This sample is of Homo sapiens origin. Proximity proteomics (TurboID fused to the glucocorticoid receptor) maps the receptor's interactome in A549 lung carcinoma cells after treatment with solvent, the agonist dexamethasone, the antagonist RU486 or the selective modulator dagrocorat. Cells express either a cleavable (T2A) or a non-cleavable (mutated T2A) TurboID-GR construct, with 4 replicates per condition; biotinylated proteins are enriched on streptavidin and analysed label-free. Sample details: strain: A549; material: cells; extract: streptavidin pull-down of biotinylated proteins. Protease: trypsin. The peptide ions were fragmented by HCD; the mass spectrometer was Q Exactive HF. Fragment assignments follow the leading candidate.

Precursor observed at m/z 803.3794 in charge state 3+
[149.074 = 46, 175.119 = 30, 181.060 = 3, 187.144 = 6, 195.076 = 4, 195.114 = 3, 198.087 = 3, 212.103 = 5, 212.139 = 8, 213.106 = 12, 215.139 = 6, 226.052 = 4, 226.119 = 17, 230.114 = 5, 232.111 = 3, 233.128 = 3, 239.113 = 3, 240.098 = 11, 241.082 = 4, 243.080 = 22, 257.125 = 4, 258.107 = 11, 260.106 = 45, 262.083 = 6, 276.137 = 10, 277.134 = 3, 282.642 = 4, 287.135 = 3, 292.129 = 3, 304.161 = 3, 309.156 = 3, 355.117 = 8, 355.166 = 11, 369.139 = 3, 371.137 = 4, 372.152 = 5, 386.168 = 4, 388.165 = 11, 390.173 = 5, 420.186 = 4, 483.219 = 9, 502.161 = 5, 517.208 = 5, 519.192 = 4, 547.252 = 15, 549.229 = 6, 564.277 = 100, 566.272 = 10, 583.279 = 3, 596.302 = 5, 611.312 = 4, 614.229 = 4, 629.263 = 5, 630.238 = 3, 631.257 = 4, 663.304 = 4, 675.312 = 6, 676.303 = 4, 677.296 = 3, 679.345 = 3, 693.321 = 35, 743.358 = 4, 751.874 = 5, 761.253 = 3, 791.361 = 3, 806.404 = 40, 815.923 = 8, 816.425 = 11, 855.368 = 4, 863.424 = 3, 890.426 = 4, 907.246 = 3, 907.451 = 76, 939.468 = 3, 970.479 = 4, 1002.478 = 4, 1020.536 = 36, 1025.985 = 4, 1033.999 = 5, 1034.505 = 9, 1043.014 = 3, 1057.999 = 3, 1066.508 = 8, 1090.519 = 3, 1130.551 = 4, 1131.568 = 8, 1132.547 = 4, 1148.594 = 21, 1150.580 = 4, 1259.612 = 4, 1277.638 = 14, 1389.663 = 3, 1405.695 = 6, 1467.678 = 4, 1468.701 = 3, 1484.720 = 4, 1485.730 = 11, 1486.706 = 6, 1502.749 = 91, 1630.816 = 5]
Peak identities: y1 = 175.119, LT-CO internal = 187.144, LT internal = 215.139, PQ internal = 226.119, QE-CO internal = 230.114, a2 = 232.111, QE-H2O internal = 240.098, b2-NH3 = 243.080, QQ internal = 257.125, QE internal = 258.107, b2 = 260.106, NM(ox) internal = 262.083, M(ox)K internal = 276.137, y4^2+ = 282.642, y2-NH3 = 287.135, y2 = 304.161, b3-NH3 = 371.137, QEN internal = 372.152, QQE internal = 386.168, b3 = 388.165, PQEQ internal = 483.219, b4 = 517.208, y4-NH3 = 547.252, y4 = 564.277, PQEQL internal = 596.302, b5-NH3 = 614.229, y5-H2O = 675.312, y5 = 693.321, y12-NH3^2+ = 743.358, y12^2+ = 751.874, b6-NH3 = 761.253, y6 = 806.404, y13^2+ = 815.923, y13^2+ isotope = 816.425, y7-NH3 = 890.426, y7 = 907.451, y16-NH3^2+ = 1002.478, y8 = 1020.536, y17-NH3^2+ = 1066.508, y9-NH3 = 1131.568, y9 = 1148.594, y10 = 1277.638, y11 = 1405.695, y12-NH3 = 1485.730, y12 = 1502.749
First choice: MQQENM(ox)KPQEQLTLEPYER
Estimated confidence: high, 99%
Modifications: oxidation on M6
Molecular formula: C101H162N28O36S2
Theoretical neutral mass: 2407.1148 Da
Precursor mass error: +0.7 ppm
Bond coverage: 15 of 18
Protein match: rRNA 2'-O-methyltransferase fibrillarin (FBL, P22087)
Position in protein: 286-304
Species: Homo sapiens
Neutral mass: 2407.116 Da
Order taken from the database: M1-Q2, N5-M6, P16-Y17